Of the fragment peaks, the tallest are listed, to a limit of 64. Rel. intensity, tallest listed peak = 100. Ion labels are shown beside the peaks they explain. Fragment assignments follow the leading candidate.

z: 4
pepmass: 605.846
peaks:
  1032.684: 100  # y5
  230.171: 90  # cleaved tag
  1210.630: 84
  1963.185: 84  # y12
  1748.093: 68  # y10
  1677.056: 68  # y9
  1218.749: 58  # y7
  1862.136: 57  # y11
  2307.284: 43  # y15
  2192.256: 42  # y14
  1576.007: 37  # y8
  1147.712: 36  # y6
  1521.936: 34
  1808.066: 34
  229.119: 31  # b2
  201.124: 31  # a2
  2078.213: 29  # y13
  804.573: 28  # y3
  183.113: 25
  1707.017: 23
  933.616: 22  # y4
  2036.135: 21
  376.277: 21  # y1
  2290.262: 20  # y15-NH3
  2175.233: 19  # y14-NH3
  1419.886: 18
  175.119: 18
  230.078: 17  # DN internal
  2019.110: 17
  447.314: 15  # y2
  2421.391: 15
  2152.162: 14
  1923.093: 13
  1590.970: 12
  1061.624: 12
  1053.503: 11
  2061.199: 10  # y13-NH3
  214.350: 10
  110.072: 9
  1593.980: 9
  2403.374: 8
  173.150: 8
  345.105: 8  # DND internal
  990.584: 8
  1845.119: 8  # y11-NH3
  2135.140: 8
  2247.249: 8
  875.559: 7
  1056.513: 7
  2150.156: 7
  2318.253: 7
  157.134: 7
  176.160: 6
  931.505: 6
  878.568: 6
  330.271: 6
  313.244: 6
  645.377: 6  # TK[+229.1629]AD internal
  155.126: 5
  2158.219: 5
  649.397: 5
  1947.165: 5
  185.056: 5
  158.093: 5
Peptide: LDNDTNATK[+229.1629]ADVEK[+229.1629]AK[+229.1629], 99%
Modifications: a TMT 6/10/11-plex tag on K9, a TMT 6/10/11-plex tag on K14 and a TMT 6/10/11-plex tag on K16 | Explained intensity: 65% | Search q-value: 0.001 | Source protein: Formin-binding protein 1-like (FNBP1L, Q5T0N5) | Residues the ladder does not order: none

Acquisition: Species: Homo sapiens. Sample conditions: strain: iPSC line with NKX2-1 GFP and SFTPC tdTomato reporters; material: iPSC-derived alveolar epithelial type 2 cells; genotype: doxycycline-inducible KRAS G12D in AAVS1; extract: whole proteome; tmt mix: doxycycline vs vehicle. The proteins were cleaved with trypsin. Acquisition instrument: Q Exactive HF-X. Multiply charged fragments may be listed at their singly charged m/z, since the data were charge-deconvoluted.